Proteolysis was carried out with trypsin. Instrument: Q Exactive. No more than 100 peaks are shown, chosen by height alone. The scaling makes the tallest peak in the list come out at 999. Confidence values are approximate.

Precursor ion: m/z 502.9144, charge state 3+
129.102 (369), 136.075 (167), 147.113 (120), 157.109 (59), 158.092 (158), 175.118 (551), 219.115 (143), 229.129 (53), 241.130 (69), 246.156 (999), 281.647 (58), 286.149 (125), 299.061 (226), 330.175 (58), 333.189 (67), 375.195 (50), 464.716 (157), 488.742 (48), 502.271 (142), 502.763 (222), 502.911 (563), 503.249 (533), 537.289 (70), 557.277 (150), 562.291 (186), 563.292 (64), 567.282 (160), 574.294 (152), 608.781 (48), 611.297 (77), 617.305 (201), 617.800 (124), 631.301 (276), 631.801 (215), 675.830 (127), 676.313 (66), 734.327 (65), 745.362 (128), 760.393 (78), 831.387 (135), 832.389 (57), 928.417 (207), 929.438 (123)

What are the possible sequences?
REHRPPC(+57.02)AQEAR
Confidence: secure, 99%
Other candidates: none in contention

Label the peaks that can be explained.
{"157.11": "y1-18", "158.09": "y1-17", "175.12": "y1", "229.13": "y2-17", "246.16": "y2", "281.65": "b4-17^2", "286.15": "b2", "330.18": "b5-17^2", "375.20": "y3", "464.72": "y8^2", "557.28": "y5-17", "562.29": "b4-17", "563.29": "b4-17 iso1", "574.29": "y5", "611.30": "y10^2", "631.30": "b10^2", "631.80": "b10^2 iso1", "675.83": "y11^2", "734.33": "y6", "831.39": "y7", "832.39": "y7 iso1", "928.42": "y8"}

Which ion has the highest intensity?
The peak at m/z 246.156 comes from y2, that is, the last 2 residues (AR), charge 1+.

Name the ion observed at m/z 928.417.
Ion y8 is the peak at m/z 928.417: the last 8 residues (PPCAQEAR), charge 1+.